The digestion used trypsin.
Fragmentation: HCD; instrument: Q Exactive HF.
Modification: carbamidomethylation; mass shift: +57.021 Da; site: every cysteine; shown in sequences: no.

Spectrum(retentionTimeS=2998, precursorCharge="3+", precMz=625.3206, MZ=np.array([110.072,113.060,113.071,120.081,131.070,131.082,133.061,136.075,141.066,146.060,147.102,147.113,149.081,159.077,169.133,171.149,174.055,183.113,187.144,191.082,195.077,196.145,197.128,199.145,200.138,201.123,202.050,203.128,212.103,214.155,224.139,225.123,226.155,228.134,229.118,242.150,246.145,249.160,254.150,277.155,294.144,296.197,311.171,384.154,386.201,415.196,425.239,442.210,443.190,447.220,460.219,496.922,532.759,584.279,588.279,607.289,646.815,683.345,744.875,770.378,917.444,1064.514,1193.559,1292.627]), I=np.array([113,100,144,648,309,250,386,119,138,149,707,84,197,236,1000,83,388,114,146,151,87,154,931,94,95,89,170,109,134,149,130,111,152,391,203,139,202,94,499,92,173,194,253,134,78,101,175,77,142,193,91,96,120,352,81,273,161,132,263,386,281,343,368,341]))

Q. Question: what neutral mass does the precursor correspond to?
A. Result 1872.940 Da; calc: (m/z − 1.00728) × 3.

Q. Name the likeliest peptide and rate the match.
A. GTINPVVEFFSVHNGEK (prob. 99%)

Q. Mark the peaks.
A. immonium F at 120.081 | b3-H2O at 254.150 | y7 at 770.378 | y10 at 1193.559 | y5 at 584.279 | y9 at 1064.514 | y11 at 1292.627 | y8 at 917.444 | y13 2+ at 744.875 | int. NPV at 311.171 | a2 at 131.082 | b2 at 159.077 | int. PVV at 296.197 | y4 at 447.220 | int. PVVE at 425.239 | y11 2+ at 646.815 | b2-H2O at 141.066 | y6 at 683.345 | y9 2+ at 532.759 | immonium H at 110.072 | y1 at 147.113 | y10-H2O 2+ at 588.279 | b4 at 386.201

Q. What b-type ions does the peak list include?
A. b2 and b4.

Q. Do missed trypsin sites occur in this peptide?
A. Missed sites: 0.

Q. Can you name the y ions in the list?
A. y1, y4, y5, y6, y7, y8, y9, y10, y11 and y13.

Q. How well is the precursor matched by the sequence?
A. m/z calculated: 625.3196. Resulting error: +1.6 ppm.